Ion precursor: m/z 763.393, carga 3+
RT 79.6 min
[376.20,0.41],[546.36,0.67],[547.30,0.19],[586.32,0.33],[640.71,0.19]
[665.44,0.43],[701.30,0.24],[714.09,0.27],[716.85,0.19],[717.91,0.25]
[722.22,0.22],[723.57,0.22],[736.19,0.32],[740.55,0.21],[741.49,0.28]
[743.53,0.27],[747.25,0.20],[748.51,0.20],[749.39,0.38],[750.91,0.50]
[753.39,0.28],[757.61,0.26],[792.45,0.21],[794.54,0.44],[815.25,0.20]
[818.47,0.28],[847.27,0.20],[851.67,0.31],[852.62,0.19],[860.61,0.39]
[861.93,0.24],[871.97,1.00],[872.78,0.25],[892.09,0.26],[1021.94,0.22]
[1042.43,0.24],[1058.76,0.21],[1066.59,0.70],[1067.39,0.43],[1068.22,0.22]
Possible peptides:
  [TMT6plex]-QLDDEEVSEFALDGLK[TMT6plex] and a sodium ion in place of a proton (+21.982 Da), position not fixed by the fragments | tentative
Measured neutral mass: 2287.157 Da
Peak annotations:
376.20 → y1
546.36 → y3
547.30 → y3 iso1
586.32 → b3
701.30 → b4
722.22 → b10^2
794.54 → y12^2
851.67 → y13^2
871.97 → b13^2

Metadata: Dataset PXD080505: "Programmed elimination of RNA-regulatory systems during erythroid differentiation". The study's record names Homo sapiens and Mus musculus. Sample conditions: material: sorted blood reticulocytes; method: TMT multiplexed, SPS-MS3 with FAIMS; fraction: BPRP fraction 08. Enzyme used for proteolysis: trypsin. Fragmentation technique: CID. Fragment masses are of low resolution, good to about 0.5 m/z.